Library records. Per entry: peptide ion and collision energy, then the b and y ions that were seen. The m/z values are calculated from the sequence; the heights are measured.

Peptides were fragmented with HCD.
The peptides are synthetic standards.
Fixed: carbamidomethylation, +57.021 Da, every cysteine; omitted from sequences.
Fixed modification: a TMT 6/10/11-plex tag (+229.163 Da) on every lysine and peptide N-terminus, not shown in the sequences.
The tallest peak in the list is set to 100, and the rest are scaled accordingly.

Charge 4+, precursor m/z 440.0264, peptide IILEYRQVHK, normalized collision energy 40
m/z 257.171 (I 18) (y2(2+)); m/z 343.254 (I 100) (b1); m/z 353.880 (I 6) (y6(3+)); m/z 376.276 (I 94) (y1); m/z 448.785 (I 4) (y5(2+))
m/z 456.338 (I 70) (b2); m/z 509.318 (I 38) (b6(2+)); m/z 513.335 (I 37) (y2); m/z 530.317 (I 21) (y6(2+)); m/z 569.422 (I 22) (b3)
m/z 573.348 (I 21) (b7(2+)); m/z 594.838 (I 18) (y7(2+)); m/z 612.403 (I 7) (y3); m/z 622.882 (I 3) (b8(2+)); m/z 651.380 (I 11) (y8(2+))
m/z 698.465 (I 23) (b4); m/z 707.922 (I 5) (y9(2+)); m/z 740.462 (I 3) (y4); m/z 861.528 (I 5) (b5); m/z 1059.626 (I 3) (y6)

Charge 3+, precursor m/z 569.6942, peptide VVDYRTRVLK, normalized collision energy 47
m/z 329.239 (I 60) (b1); m/z 372.768 (I 3) (y4(2+)); m/z 376.276 (I 86) (y1); m/z 423.292 (I 5) (y5(2+)); m/z 428.307 (I 26) (b2)
m/z 431.753 (I 2) (b5(2+)); m/z 489.360 (I 37) (y2); m/z 501.343 (I 2) (y6(2+)); m/z 543.334 (I 100) (b3); m/z 582.874 (I 12) (y7(2+))
m/z 588.428 (I 21) (y3); m/z 706.397 (I 7) (b4)

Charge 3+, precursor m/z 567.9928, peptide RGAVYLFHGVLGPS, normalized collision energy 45
m/z 106.050 (I 3) (y1); m/z 203.103 (I 59) (y2); m/z 260.124 (I 14) (y3); m/z 307.203 (I 4) (b4(2+)); m/z 386.271 (I 4) (b1)
m/z 388.734 (I 34) (b5(2+)); m/z 445.276 (I 95) (b6(2+)); m/z 514.330 (I 3) (b3); m/z 518.811 (I 100) (b7(2+)); m/z 587.340 (I 10) (b8(2+))
m/z 613.398 (I 5) (b4); m/z 615.851 (I 18) (b9(2+)); m/z 721.927 (I 1) (b11(2+)); m/z 776.462 (I 20) (b5); m/z 889.546 (I 36) (b6)
m/z 1036.614 (I 24) (b7)

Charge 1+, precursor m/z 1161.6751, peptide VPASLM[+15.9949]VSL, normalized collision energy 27
m/z 329.239 (I 69) (b1); m/z 426.291 (I 3) (b2); m/z 465.238 (I 3) (y4); m/z 497.328 (I 18) (b3); m/z 578.322 (I 1) (y5)
m/z 584.361 (I 18) (b4); m/z 697.445 (I 32) (b5); m/z 833.444 (I 100) (y8); m/z 844.480 (I 26) (b6); m/z 943.548 (I 38) (b7)
m/z 1030.580 (I 17) (b8)

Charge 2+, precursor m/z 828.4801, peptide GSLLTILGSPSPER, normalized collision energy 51
m/z 175.119 (I 64) (y1); m/z 287.192 (I 41) (b1); m/z 304.162 (I 2) (y2); m/z 374.224 (I 100) (b2); m/z 401.214 (I 15) (y3)
m/z 487.308 (I 78) (b3); m/z 488.246 (I 2) (y4); m/z 585.299 (I 9) (y5); m/z 600.392 (I 53) (b4); m/z 672.331 (I 2) (y6)
m/z 701.440 (I 40) (b5); m/z 729.353 (I 3) (y7); m/z 814.524 (I 7) (b6); m/z 842.437 (I 2) (y8); m/z 927.608 (I 2) (b7)
m/z 955.521 (I 1) (y9); m/z 984.629 (I 1) (b8)

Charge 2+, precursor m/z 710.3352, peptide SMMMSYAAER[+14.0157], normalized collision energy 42
m/z 189.135 (I 100) (y1); m/z 317.202 (I 41) (b1); m/z 318.177 (I 4) (y2); m/z 448.243 (I 38) (b2); m/z 460.251 (I 6) (y4)
m/z 579.283 (I 41) (b3); m/z 623.315 (I 3) (y5); m/z 710.324 (I 50) (b4); m/z 797.356 (I 46) (b5); m/z 841.387 (I 6) (y7)
m/z 960.419 (I 14) (b6); m/z 972.428 (I 6) (y8); m/z 1031.456 (I 10) (b7); m/z 1102.493 (I 4) (b8); m/z 1103.468 (I 9) (y9)

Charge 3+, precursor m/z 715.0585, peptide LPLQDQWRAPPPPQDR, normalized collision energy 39
m/z 175.119 (I 93) (y1); m/z 290.146 (I 5) (y2); m/z 306.659 (I 5) (y5(2+)); m/z 343.254 (I 100) (b1); m/z 355.185 (I 9) (y6(2+))
m/z 403.711 (I 12) (y7(2+)); m/z 418.204 (I 1) (y3); m/z 440.307 (I 4) (b2); m/z 515.257 (I 8) (y4); m/z 517.281 (I 4) (y9(2+))
m/z 553.391 (I 16) (b3); m/z 610.320 (I 4) (y10(2+)); m/z 612.310 (I 16) (y5); m/z 633.861 (I 24) (b8(2+)); m/z 669.380 (I 45) (b9(2+))
m/z 674.349 (I 52) (y11(2+)); m/z 681.450 (I 8) (b4); m/z 709.363 (I 21) (y6); m/z 717.906 (I 5) (b10(2+)); m/z 731.863 (I 3) (y12(2+))
m/z 766.433 (I 4) (b11(2+)); m/z 795.892 (I 3) (y13(2+)); m/z 796.477 (I 20) (b5); m/z 806.416 (I 37) (y7); m/z 814.959 (I 1) (b12(2+))
m/z 852.434 (I 3) (y14(2+)); m/z 877.453 (I 16) (y8); m/z 900.961 (I 39) (y15(2+)); m/z 924.535 (I 9) (b6); m/z 985.028 (I 8) (b15(2+))
m/z 1110.615 (I 1) (b7)

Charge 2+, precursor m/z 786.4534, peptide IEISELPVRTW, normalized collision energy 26
m/z 205.097 (I 3) (y1); m/z 306.145 (I 9) (y2); m/z 343.254 (I 43) (b1); m/z 462.246 (I 5) (y3); m/z 472.297 (I 50) (b2)
m/z 585.381 (I 29) (b3); m/z 633.885 (I 89) (b9(2+)); m/z 658.367 (I 40) (y5); m/z 672.413 (I 11) (b4); m/z 684.408 (I 46) (b10(2+))
m/z 771.451 (I 100) (y6); m/z 801.456 (I 96) (b5); m/z 914.540 (I 78) (b6); m/z 987.526 (I 37) (y8); m/z 1100.610 (I 38) (y9)
m/z 1229.652 (I 50) (y10)

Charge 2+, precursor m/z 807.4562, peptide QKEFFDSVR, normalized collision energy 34
m/z 175.119 (I 59) (y1); m/z 274.187 (I 7) (y2); m/z 358.229 (I 17) (b1); m/z 361.219 (I 100) (y3); m/z 476.246 (I 4) (y4)
m/z 496.302 (I 7) (b4(2+)); m/z 569.837 (I 4) (b5(2+)); m/z 623.315 (I 4) (y5); m/z 627.350 (I 32) (b6(2+)); m/z 628.845 (I 2) (y8(2+))
m/z 670.866 (I 10) (b7(2+)); m/z 715.487 (I 7) (b2); m/z 720.400 (I 4) (b8(2+)); m/z 770.383 (I 15) (y6); m/z 844.529 (I 12) (b3)
m/z 899.426 (I 5) (y7); m/z 991.598 (I 6) (b4); m/z 1138.666 (I 3) (b5); m/z 1253.693 (I 28) (b6); m/z 1256.684 (I 6) (y8)
m/z 1340.725 (I 5) (b7)

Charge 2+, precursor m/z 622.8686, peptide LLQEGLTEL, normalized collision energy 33
m/z 132.102 (I 9) (y1); m/z 261.145 (I 8) (y2); m/z 343.254 (I 13) (b1); m/z 362.192 (I 12) (y3); m/z 456.338 (I 22) (b2)
m/z 584.397 (I 37) (b3); m/z 713.440 (I 36) (b4); m/z 770.461 (I 100) (b5); m/z 883.545 (I 62) (b6); m/z 984.593 (I 27) (b7)
m/z 1113.635 (I 8) (b8)

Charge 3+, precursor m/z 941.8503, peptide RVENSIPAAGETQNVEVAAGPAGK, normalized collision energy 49
m/z 193.639 (I 7) (b1(2+)); m/z 307.695 (I 15) (b3(2+)); m/z 364.716 (I 16) (b4(2+)); m/z 376.276 (I 50) (y1); m/z 386.271 (I 48) (b1)
m/z 408.232 (I 60) (b5(2+)); m/z 433.297 (I 100) (y2); m/z 450.279 (I 6) (y8(2+)); m/z 464.774 (I 42) (b6(2+)); m/z 485.340 (I 8) (b2)
m/z 504.334 (I 43) (y3); m/z 513.301 (I 23) (b7(2+)); m/z 548.819 (I 34) (b8(2+)); m/z 584.338 (I 16) (b9(2+)); m/z 601.387 (I 52) (y4)
m/z 612.849 (I 16) (b10(2+)); m/z 614.382 (I 41) (b3); m/z 658.409 (I 64) (y5); m/z 677.370 (I 11) (b11(2+)); m/z 728.425 (I 43) (b4)
m/z 729.446 (I 36) (y6); m/z 800.483 (I 20) (y7); m/z 815.457 (I 90) (b5); m/z 899.551 (I 9) (y8); m/z 928.541 (I 60) (b6)
m/z 1025.594 (I 5) (b7); m/z 1096.631 (I 17) (b8); m/z 1167.668 (I 8) (b9); m/z 1224.690 (I 12) (b10); m/z 1353.732 (I 12) (b11)

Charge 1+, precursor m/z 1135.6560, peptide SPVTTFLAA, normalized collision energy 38
m/z 317.202 (I 100) (b1); m/z 414.255 (I 8) (b2); m/z 513.323 (I 51) (b3); m/z 614.371 (I 49) (b4); m/z 715.419 (I 54) (b5)
m/z 862.487 (I 35) (b6); m/z 975.571 (I 14) (b7); m/z 1046.608 (I 4) (b8)

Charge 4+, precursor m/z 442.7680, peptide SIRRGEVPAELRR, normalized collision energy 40
m/z 166.114 (I 2) (y2(2+)); m/z 175.119 (I 91) (y1); m/z 222.656 (I 100) (y3(2+)); m/z 287.177 (I 2) (y4(2+)); m/z 293.697 (I 4) (b3(2+))
m/z 310.189 (I 36) (b6(3+)); m/z 317.202 (I 9) (b1); m/z 322.696 (I 2) (y5(2+)); m/z 331.220 (I 3) (y2); m/z 343.212 (I 6) (b7(3+))
m/z 371.222 (I 22) (y6(2+)); m/z 375.563 (I 14) (b8(3+)); m/z 394.895 (I 5) (y10(3+)); m/z 399.242 (I 7) (b9(3+)); m/z 400.259 (I 4) (b5(2+))
m/z 420.756 (I 11) (y7(2+)); m/z 430.286 (I 6) (b2); m/z 444.304 (I 3) (y3); m/z 464.780 (I 25) (b6(2+)); m/z 479.951 (I 2) (b11(3+))
m/z 485.277 (I 1) (y8(2+)); m/z 513.788 (I 10) (y9(2+)); m/z 531.984 (I 12) (b12(3+)); m/z 562.841 (I 6) (b8(2+)); m/z 573.347 (I 3) (y4)
m/z 598.359 (I 6) (b9(2+)); m/z 644.384 (I 3) (y5); m/z 662.880 (I 9) (b10(2+)); m/z 719.422 (I 4) (b11(2+)); m/z 741.437 (I 5) (y6)